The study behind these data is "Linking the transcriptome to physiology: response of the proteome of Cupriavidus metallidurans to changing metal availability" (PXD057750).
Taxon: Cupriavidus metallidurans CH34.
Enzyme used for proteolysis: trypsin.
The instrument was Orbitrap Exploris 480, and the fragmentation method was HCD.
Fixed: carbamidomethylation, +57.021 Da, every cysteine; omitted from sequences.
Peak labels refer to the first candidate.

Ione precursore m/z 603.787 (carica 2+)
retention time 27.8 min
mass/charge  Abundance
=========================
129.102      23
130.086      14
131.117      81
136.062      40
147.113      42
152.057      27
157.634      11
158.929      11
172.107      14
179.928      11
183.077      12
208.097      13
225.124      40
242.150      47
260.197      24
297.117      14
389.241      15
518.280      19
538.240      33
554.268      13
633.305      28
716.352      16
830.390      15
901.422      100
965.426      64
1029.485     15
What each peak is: y8-CH4SO = 901.422, y8 = 965.426, b2 = 242.150, y1 = 147.113, b2-NH3 = 225.124, y9-H2O²⁺ = 538.240, y5 = 633.305, y2 = 260.197, y1-H2O = 129.102, y4 = 518.280, y3 = 389.241, y9-CH4SO = 1029.485, y7-CH4SO = 830.390, y1-NH3 = 130.086
Proposed peptides: {"IQANM[Oxidation]DEELK": "99%"}
Elemental formula: C49H83N13O20S
Theoretical neutral mass: 1205.5598 Da
Share of listed intensity explained: 65%
Backbone bonds with an ion: 6 of 9
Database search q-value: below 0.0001
Protein's organism: Cupriavidus metallidurans
Stretches of unproven order: I1-Q2, A3-M5